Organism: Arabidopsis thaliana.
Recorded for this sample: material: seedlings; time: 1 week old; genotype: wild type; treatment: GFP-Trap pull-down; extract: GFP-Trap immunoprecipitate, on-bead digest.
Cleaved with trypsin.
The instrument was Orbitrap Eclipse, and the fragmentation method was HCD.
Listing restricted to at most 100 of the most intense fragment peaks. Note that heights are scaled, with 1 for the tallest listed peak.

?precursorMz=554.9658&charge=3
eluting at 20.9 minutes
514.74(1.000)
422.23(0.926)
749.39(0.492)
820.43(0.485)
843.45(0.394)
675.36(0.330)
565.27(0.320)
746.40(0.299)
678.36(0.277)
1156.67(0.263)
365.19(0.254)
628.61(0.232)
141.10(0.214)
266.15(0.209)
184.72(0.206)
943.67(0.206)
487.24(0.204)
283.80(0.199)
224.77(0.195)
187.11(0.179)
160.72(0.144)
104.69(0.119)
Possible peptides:
- NLHEALAAPAESSKPK | strong, 90%
Modified residues: none; Explained intensity: 53%; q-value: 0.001; Taxon: Arabidopsis thaliana; Residues the ladder does not order: N1-H3, E4-A5, E11-K16
Labelled peaks:
m/z 365.19: b3+
m/z 422.23: y8++
m/z 565.27: b5+
m/z 675.36: y6+
m/z 678.36: b6+
m/z 746.40: y7+
m/z 749.39: b7+
m/z 820.43: b8+
m/z 843.45: y8+